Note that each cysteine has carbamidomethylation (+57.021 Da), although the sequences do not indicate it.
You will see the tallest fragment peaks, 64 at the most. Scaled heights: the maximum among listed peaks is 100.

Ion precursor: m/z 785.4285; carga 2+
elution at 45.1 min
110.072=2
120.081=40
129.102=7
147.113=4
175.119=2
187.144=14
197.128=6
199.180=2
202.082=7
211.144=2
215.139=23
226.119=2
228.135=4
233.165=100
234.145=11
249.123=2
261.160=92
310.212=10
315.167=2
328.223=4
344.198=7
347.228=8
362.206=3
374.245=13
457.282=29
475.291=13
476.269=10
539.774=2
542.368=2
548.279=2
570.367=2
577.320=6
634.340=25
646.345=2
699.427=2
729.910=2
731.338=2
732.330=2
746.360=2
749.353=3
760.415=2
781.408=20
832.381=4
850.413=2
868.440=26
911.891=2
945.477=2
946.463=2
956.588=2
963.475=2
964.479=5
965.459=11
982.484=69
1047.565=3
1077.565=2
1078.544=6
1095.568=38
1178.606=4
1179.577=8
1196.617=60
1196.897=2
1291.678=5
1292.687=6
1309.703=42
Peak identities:
147.11,y1
234.15,y2
347.23,y3
476.27,y4
577.32,y5
634.34,y6
781.41,y7
868.44,y8
982.48,y9
1095.57,y10
1196.62,y11
1309.70,y12
261.16,b2
374.25,b3
475.29,b4
129.10,y1-H2O
964.48,y9-H2O
965.46,y9-NH3
1078.54,y10-NH3
539.77,y10-NH3++
1178.61,y11-H2O
1291.68,y12-H2O
646.35,y12-H2O++
457.28,b4-H2O
570.37,b5-H2O
1077.57,b10-NH3
233.17,a2
187.14,internal IT-CO
197.13,internal IT-H2O
202.08,internal NS
215.14,internal IT
228.14,internal IN
310.21,internal IIT-H2O
315.17,internal INS
328.22,internal IIT
120.08,imm(F)
1292.69,y12-H2O M+1
Ranking:
#1 FIITINSFGTELSK - likely, 70%
#2 FIITLNSFGTELSK - unlikely, 30%
These differ only by I and L, which have the same mass.
Precursor neutral mass: 1568.842 Da

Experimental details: Sampled organism(s): Homo sapiens. Sample conditions: run type: fraction series; strain: Hep3B; material: cells; health: hepatocellular carcinoma; method: Q Exactive, data-dependent LC-MS/MS; fraction: fraction 19. Peptide fragmentation: HCD.